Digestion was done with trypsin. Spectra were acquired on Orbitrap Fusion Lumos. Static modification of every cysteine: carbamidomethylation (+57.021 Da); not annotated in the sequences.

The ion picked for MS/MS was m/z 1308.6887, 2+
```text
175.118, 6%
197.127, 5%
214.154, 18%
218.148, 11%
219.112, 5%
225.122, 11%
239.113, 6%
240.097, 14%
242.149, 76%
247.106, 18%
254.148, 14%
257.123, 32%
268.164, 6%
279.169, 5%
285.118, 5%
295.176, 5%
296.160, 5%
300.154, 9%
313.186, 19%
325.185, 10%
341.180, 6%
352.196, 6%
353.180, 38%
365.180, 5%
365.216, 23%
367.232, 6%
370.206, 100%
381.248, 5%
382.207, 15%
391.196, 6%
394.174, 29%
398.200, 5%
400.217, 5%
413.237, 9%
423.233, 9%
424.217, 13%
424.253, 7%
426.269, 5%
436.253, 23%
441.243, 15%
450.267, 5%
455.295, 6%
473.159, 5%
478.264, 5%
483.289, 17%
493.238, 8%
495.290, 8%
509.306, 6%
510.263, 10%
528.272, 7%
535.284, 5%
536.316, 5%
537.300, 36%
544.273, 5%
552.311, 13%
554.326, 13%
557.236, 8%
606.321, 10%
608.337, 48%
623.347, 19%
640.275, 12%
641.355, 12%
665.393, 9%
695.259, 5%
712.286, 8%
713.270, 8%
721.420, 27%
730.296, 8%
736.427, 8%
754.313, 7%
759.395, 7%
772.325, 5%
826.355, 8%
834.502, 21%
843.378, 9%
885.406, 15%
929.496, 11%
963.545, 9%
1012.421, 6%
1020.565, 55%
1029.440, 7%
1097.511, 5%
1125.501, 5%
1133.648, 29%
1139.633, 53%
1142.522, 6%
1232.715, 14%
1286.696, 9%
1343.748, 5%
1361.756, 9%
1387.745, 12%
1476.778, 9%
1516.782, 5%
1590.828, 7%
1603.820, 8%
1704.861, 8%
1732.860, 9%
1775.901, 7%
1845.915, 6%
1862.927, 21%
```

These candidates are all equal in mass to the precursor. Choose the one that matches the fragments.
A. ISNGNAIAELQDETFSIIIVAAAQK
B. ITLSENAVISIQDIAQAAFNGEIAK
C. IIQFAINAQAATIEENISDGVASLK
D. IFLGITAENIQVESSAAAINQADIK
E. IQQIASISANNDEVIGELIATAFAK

Answer: E
Count the b and y ions that match: 0 for A, 1 for B, 0 for C, 0 for D and 22 for E.

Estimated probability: 0.99
Identified fragments: 370.206 b3, 242.149 b2, 1020.565 y10, 608.337 y6, 353.180 b3-17, 537.300 y5, 257.123 internal-QQ, 1133.648 y11, 721.420 y7, 436.253 y4, 365.216 y3, 1862.927 y18, 834.502 y8, 623.347 b6-18, 313.186 internal-QIA, 214.154 a2, 483.289 b4, 441.243 internal-QQIA, 1232.715 y12, 554.326 b5, 641.355 b6, 218.148 y2, 225.122 b2-17, 300.154 internal-IGE, 1361.756 y13, 963.545 y9, 413.237 internal-IGEL, 1476.778 y14, 736.427 b7-18, 1704.861 y16, 1590.828 y15, 1775.901 y17, 1845.915 y18-17, 391.196 internal-ATAF, 352.196 b3-18, 455.295 a4, 536.316 b5-18, 219.112 internal-AF, 473.159 internal-NNDE, 400.217 internal-QIAS, 1343.748 y13-18